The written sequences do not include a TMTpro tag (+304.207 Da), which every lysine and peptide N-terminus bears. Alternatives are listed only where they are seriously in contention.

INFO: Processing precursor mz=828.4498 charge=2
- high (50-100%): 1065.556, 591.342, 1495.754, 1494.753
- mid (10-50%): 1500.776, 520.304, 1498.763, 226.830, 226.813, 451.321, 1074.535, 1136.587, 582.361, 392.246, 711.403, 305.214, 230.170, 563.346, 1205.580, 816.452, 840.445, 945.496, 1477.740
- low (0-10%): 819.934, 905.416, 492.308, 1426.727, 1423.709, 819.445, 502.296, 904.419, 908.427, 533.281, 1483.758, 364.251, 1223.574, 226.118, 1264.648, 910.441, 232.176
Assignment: SQAPQEEMK, 0.99
PTMs: only the fixed ones
Elemental formula: C58[13C]14H120N14[15N]4O23S
Calculated mass: 1654.8846 Da
Bond coverage: 7 of 8
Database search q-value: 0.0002
Protein: Lipoprotein (Bd0803, Q6MPP5)
Position in protein: 133-141
Organism: Bdellovibrio bacteriovorus
Measured neutral mass: 1654.885 Da
Order not shown by the fragments: P4-Q5
Peak identities:
m/z 451.321: y1
m/z 582.361: y2
m/z 711.403: y3
m/z 840.445: y4
m/z 1065.556: y6
m/z 533.281: y6 2+
m/z 1136.587: y7
m/z 1264.648: y8
m/z 392.246: b1
m/z 520.304: b2
m/z 591.342: b3
m/z 816.452: b5
m/z 945.496: b6
m/z 1074.535: b7
m/z 1205.580: b8
m/z 502.296: b2-H2O
m/z 364.251: a1
m/z 492.308: a2
m/z 563.346: a3
m/z 819.445: p-H2O 2+
m/z 819.934: p-NH3 2+
m/z 226.118: PQ internal
m/z 305.214: whole tag

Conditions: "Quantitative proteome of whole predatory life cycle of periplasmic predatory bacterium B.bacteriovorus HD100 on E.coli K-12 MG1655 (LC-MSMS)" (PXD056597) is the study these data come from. The sample was prepared from Bdellovibrio bacteriovorus HD100. Recorded for this sample: strain: HD100 and K-12 MG1655; material: cell pellet; genotype: wild type; medium: Ca/HEPES buffer. Digestion protease: trypsin. Instrument of acquisition: Orbitrap Fusion Lumos.